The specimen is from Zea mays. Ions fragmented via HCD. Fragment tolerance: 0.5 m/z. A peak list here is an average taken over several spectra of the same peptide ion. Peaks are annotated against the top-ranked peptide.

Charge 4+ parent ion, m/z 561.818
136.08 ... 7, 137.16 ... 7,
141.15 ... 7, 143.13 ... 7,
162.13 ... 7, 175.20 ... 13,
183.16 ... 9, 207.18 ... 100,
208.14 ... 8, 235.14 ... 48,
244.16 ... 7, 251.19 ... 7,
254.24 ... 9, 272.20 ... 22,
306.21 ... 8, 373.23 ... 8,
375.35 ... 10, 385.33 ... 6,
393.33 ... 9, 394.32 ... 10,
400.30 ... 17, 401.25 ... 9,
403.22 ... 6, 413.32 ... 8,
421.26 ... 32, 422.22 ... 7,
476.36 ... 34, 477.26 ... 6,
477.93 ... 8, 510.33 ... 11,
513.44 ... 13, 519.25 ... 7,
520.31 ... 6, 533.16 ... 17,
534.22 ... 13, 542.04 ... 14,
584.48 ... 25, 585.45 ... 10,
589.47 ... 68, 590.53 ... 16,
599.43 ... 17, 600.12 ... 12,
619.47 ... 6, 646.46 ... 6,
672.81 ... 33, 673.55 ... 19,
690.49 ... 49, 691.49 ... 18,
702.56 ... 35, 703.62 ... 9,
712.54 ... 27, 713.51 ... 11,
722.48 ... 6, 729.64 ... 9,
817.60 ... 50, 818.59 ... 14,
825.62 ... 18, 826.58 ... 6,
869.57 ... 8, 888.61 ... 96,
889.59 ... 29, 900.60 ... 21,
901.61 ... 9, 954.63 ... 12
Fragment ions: y1 +R (175.20), y2 +P (272.20), y3 +K (400.30), y4 +L (513.44), y5 +A (584.48), y6 +Q (712.54), y7 +L (825.62), y7++ (413.32), y8 +E (954.63), y8++ (477.93), y9++ +Q (542.04), y10++ +D (599.43), y11++ +F (672.81), y12++ +L (729.64), b4 (421.26), b6 +PT (619.47), b7 +A (690.49), b9 +PL (900.60), y2-H2O (254.24), a2 (143.13), a4 (393.33), b4 iso1 (422.22), y5 iso1 (585.45), b7 iso1 (691.49), y6 iso1 (713.51), y7 iso1 (826.58), b9 iso1 (901.61)
Sequence: AVLHPTAPLFDQELQALKPR, 99%
Modified residues: none | Elemental formula: C103H166N28O28 | Calculated monoisotopic mass: 2243.2426 Da | Share of listed intensity explained: 37% | Stretches of unproven order: A1-H4, P5-T6